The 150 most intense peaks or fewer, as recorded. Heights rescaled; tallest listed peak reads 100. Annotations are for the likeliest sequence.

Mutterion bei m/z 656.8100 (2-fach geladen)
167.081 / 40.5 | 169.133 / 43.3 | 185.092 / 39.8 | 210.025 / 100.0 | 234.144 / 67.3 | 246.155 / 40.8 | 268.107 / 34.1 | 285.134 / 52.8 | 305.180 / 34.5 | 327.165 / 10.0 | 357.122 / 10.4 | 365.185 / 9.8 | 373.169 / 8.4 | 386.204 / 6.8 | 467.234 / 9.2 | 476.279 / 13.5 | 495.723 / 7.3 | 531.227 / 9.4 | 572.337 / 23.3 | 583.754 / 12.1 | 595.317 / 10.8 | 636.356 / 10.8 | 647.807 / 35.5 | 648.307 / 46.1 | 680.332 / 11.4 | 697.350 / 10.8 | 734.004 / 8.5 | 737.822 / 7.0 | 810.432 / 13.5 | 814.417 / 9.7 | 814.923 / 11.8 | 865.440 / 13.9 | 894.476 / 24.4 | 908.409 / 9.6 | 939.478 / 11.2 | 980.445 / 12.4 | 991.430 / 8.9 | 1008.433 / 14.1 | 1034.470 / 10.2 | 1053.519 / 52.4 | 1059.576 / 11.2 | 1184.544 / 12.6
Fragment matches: 234.144 (y2), 305.180 (y3), 357.122 (b3-NH3), 647.807 (prec-H2O++), 648.307 (prec-NH3++), 680.332 (y6-NH3), 697.350 (y6), 810.432 (y7), 939.478 (y8), 980.445 (a8), 991.430 (b8-NH3), 1008.433 (b8), 1053.519 (y9), 1184.544 (y10)
Candidates:
#1 QMNEIQIEASK with a sodium ion in place of a proton (+21.982 Da); the site is not settled (90%)
Protein match: Leucine-rich repeat-containing protein DDB_G0290503 isoform X1 (LOC106569441, A0ABM3CUI0)

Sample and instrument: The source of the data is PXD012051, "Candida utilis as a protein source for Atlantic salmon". The sample was sourced from Salmo salar. The sample: material: blood plasma. Digestion: trypsin. Recorded on Q Exactive.